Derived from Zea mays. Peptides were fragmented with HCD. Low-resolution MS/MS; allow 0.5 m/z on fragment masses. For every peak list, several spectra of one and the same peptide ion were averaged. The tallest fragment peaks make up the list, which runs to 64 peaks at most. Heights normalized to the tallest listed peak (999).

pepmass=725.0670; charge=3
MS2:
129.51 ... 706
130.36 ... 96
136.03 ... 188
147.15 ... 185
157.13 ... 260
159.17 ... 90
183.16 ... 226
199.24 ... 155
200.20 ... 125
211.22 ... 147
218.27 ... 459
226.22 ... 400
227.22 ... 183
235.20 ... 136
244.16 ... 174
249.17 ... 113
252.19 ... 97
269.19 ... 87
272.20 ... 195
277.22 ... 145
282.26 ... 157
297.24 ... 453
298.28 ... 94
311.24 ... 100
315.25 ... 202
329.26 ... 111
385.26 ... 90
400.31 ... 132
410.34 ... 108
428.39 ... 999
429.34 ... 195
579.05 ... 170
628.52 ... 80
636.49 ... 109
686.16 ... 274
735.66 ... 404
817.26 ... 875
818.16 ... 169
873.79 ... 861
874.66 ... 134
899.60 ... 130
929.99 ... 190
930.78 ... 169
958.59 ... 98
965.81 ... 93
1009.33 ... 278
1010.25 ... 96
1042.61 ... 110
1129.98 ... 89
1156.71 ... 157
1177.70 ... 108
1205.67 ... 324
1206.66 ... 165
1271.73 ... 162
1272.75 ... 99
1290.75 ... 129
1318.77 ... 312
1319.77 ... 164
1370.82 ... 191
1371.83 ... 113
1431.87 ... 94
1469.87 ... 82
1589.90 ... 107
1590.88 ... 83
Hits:
- GVSAILYVVDAADRDSIPIAK: high
Molecular formula: C97H161N25O31
Peak assignments: 136.03 [immonium Y]; 147.15 [y1]; 157.13 [b2]; 218.27 [y2]; 226.22 [b3-H2O]; 244.16 [b3]; 297.24 [b4-H2O]; 315.25 [b4]; 400.31 [a5]; 410.34 [b5-H2O or y4-H2O]; 428.39 [y4]; 429.34 [y4 M+1]; 579.05 [y11 2+]; 628.52 [y6]; 636.49 [y12 2+]; 686.16 [y13 2+]; 735.66 [y14 2+]; 817.26 [y15 2+ or b16 2+]; 873.79 [y16 2+ or b17 2+]; 899.60 [y8]; 929.99 [y17 2+]; 965.81 [y18 2+]; 1009.33 [y19 2+]; 1156.71 [y11]; 1271.73 [y12]; 1272.75 [y12 M+1]; 1370.82 [y13]; 1371.83 [y13 M+1]; 1469.87 [y14]